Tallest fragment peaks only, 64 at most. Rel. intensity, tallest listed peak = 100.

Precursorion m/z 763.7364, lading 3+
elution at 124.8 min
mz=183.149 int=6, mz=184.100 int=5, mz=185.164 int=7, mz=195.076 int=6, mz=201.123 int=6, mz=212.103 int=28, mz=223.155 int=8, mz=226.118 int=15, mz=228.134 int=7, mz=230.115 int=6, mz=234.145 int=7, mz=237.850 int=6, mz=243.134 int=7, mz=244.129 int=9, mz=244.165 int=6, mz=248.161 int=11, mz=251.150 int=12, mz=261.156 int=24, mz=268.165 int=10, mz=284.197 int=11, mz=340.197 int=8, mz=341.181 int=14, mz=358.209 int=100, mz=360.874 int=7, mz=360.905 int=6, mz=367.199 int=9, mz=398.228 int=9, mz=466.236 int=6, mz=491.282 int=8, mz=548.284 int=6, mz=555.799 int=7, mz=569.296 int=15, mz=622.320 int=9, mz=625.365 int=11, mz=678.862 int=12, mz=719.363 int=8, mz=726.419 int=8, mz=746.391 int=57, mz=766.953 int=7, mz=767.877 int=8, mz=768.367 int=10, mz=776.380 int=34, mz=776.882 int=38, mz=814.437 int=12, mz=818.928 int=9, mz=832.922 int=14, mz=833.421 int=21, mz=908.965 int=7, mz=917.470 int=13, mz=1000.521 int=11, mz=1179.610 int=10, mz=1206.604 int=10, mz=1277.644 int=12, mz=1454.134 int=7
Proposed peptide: KSGINSVQWHLGEDIPAVPNK
How sure: good
Also possible: -
Calculated monoisotopic mass: 2288.1913 Da | Error: -1.7 ppm | Bonds covered: 7 of 20 | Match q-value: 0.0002 | Protein: Aconitate hydratase B (acn, Q8KEY9) | Order not fixed by the main ion series: K1-Q8, L11-D14, P16-V18, N20-K21
Assignments:
- y2-NH3, 244.129
- y2, 261.156
- internal PAV, 268.165
- y3-H2O, 340.197
- y3-NH3, 341.181
- y3, 358.209
- b10 2+, 569.296
- y6, 625.365
- b14 2+, 776.380
- b14 2+ 13C, 776.882
- b8, 814.437
- b15 2+, 832.922
- b15 2+ 13C, 833.421
- b9, 1000.521

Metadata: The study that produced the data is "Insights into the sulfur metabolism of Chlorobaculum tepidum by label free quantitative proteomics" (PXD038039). Source species: Chlorobaculum tepidum TLS. Experimental condition: material: whole cell lysate; time: 20 hours post incubation. Digestion enzyme: trypsin. The fragmentation method was HCD.